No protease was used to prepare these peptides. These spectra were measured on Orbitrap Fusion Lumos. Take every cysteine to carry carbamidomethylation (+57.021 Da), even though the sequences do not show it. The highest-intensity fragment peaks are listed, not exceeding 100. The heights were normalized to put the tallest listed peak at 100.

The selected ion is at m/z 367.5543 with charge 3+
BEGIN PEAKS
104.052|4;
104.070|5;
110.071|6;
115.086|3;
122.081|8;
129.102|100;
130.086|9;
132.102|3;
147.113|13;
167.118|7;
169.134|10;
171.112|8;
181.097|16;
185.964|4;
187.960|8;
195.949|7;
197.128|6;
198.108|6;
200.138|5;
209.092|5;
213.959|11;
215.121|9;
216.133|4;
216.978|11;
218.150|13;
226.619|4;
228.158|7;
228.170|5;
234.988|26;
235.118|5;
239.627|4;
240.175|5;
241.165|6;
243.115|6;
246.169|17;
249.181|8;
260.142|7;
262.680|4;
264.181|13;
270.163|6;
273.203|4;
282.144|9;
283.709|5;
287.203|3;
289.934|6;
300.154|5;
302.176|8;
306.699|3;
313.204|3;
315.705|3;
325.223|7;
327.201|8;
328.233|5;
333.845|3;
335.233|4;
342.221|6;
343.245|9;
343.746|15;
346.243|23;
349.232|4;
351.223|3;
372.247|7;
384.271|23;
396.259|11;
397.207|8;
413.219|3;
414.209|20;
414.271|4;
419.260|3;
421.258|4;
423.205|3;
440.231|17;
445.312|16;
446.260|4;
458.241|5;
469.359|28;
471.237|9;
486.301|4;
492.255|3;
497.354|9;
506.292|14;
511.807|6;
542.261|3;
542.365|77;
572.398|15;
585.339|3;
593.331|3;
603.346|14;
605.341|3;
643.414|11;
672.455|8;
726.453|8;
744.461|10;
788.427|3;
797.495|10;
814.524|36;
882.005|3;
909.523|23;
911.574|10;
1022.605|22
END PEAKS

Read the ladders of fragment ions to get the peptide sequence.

The precursor m/z of 367.5543 at charge 3+ translates to a neutral mass of 1099.641 Da.

The y ladder begins at 19.018 (water plus a proton) and is read from the C-terminus:
y1 147.113: +128.095 = K
y2 218.150: +71.037 = A
y3 346.243: +128.093 = K
y4 445.312: +99.069 = V
y5 542.365: +97.053 = P
y6 643.414: +101.049 = T
y7 744.461: +101.047 = T
Gap between the last y ion and the whole peptide (MH+): 356.19 = an open gap

b ladder (N-terminus first), start = proton (1.007):
b2 260.142: +259.135 = a mass that would fit K + M
b4 458.241: +198.099 = a mass that would fit P + T

Across the two ladders, b 260.142 to the complement of y 744.461: 97.05 = P

What the steps support is <gap 259.135>PTTPVKAK; they leave the rest open.

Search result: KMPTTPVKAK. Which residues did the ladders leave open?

259.135: KM, 259.135 by calculation
Whole peptide: calculated 1099.642 Da, measured 1099.641.

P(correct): 0.99
Annotated peaks:
* 129.102 = y(1)-H2O
* 542.365 = y(5)
* 346.243 = y(3)
* 440.231 = b(4)-H2O
* 445.312 = y(4)
* 218.150 = y(2)
* 147.113 = y(1)
* 396.259 = PVKA internal
* 643.414 = y(6)
* 744.461 = y(7)
* 130.086 = y(1)-NH3
* 282.144 = PTT-H2O internal
* 726.453 = y(7)-H2O
* 397.207 = PTTP internal
* 325.223 = PVK internal
* 260.142 = b(2)
* 243.115 = b(2)-NH3
* 300.154 = PTT internal
* 200.138 = y(2)-H2O
* 328.233 = y(3)-H2O
* 458.241 = b(4)
* 421.258 = y(8) 2+
* 104.052 = imm M
* 313.204 = y(6)-H2O 2+
* 542.261 = b(5)-NH3